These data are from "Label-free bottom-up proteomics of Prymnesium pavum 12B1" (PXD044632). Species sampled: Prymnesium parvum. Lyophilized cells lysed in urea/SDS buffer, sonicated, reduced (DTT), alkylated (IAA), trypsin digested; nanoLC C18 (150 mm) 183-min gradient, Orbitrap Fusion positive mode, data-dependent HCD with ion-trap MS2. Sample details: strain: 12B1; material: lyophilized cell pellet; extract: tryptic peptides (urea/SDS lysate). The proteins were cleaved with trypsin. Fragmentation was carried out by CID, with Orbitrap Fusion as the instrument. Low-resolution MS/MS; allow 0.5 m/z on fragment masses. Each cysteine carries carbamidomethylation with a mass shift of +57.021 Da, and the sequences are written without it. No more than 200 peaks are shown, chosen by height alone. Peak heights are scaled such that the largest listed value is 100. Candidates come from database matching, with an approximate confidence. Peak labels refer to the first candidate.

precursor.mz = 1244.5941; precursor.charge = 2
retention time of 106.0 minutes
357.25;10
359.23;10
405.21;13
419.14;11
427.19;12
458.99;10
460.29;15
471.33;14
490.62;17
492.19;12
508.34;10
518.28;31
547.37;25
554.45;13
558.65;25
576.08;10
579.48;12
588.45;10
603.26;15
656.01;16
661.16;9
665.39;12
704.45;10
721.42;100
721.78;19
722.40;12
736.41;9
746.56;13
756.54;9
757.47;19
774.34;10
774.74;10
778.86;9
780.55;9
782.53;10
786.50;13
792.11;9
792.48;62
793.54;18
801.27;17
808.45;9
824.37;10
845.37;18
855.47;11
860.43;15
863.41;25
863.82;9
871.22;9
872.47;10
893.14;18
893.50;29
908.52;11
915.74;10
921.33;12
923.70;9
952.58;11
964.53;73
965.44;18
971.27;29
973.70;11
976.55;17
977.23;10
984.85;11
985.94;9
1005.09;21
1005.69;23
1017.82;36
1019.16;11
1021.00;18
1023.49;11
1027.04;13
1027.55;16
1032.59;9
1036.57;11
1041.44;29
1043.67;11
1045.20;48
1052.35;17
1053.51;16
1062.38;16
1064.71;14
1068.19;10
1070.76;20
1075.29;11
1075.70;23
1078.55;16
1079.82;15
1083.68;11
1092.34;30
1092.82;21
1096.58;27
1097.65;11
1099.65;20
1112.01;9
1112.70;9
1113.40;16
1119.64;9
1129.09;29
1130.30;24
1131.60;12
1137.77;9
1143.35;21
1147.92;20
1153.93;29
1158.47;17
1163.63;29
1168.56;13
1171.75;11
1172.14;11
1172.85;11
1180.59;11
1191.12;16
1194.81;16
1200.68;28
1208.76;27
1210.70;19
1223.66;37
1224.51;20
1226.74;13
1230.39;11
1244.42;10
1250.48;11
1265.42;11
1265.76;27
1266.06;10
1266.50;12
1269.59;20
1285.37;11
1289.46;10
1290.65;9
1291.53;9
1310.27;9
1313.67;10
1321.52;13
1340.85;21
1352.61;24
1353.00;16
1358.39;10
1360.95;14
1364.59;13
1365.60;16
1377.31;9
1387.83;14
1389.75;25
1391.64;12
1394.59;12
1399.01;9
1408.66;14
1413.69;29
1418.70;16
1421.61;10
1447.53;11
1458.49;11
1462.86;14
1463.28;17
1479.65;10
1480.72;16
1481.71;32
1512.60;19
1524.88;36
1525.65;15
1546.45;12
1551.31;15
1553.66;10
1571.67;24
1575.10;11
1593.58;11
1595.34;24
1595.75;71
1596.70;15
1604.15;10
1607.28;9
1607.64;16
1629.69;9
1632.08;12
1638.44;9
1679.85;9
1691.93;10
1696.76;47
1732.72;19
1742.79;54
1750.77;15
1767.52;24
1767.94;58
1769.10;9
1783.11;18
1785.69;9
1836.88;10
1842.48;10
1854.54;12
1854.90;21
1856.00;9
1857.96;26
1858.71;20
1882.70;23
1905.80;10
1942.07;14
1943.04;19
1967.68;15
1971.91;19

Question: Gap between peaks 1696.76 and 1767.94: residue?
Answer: Observed difference: 71.18. Matching residue: alanine (A). Residue mass: 71.04.

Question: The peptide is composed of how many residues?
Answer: 23 residues long.

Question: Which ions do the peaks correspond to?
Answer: y4 at 460.29; b5 at 518.28; y5 at 547.37; y7 at 721.42; y8 at 792.48; y8 isotope at 793.54; y9 at 863.41; b8 at 893.50; y10 at 964.53; y10 isotope at 965.44; b10-NH3 at 1119.64; y12 at 1223.66; y12 isotope at 1224.51; y13 at 1352.61; y14 at 1480.72; b13 at 1524.88; y15 at 1595.75; y15 isotope at 1596.70; b15 at 1696.76; y16 at 1742.79; b16 at 1767.94; b16 isotope at 1769.10; b17-H2O at 1836.88; b17 at 1854.90; b17 isotope at 1856.00

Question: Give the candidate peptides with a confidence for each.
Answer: LAYVALDFDQEMQTAASSSALEK (very strong, 99%)

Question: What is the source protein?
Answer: Actin (AB1Y20_020685, A0AB34JY50), residues 262 to 284; number of other genes with the same peptide: 2.